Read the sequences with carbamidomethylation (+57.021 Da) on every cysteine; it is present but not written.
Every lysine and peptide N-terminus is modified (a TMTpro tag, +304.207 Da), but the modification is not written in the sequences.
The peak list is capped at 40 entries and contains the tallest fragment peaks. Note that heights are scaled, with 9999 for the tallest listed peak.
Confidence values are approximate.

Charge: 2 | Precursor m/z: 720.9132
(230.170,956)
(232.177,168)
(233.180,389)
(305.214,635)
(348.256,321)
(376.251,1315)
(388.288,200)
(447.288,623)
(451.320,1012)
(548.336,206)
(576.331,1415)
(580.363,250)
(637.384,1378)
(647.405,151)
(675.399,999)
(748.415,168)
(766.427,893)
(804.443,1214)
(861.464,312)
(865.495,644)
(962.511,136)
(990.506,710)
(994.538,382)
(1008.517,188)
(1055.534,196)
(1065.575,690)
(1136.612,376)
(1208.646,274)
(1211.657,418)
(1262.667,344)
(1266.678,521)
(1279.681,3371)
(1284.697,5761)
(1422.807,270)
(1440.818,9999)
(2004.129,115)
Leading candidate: AAEVEGEK
Match confidence: firm, 99%
PTMs: only the fixed ones
Chemical formula: C50[13C]14H107N11[15N]4O21
Monoisotopic mass: 1439.8117 Da
Share of listed intensity explained: 63%
Cleavages seen: 7 of 7
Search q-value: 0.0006
Protein match: Mitochondrial proton/calcium exchanger protein-like (LOC103055850, A0A9F5MYE3)
Organism: Python bivittatus
Neutral mass: 1439.812 Da
Order not shown by the fragments: none
Peak identities:
cleaved tag	305.214
a1	348.256
b1	376.251
b2	447.288
y1	451.320
a3	548.336
b3	576.331
y2	580.363
y3	637.384
a4	647.405
b4	675.399
y4-H2O	748.415
y4	766.427
b5	804.443
b6	861.464
y5	865.495
a7	962.511
b7	990.506
y6	994.538
y7	1065.575
p	1440.818

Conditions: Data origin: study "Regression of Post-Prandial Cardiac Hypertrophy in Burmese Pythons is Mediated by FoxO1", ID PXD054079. organism=Python bivittatus. The sample: material: heart ventricle tissue; mixed: pooled feeding timepoints (TMT multiplex). Peptides were produced with trypsin as the protease. Measured on Q Exactive HF-X. Note that fragments of known charge are reported as if singly charged.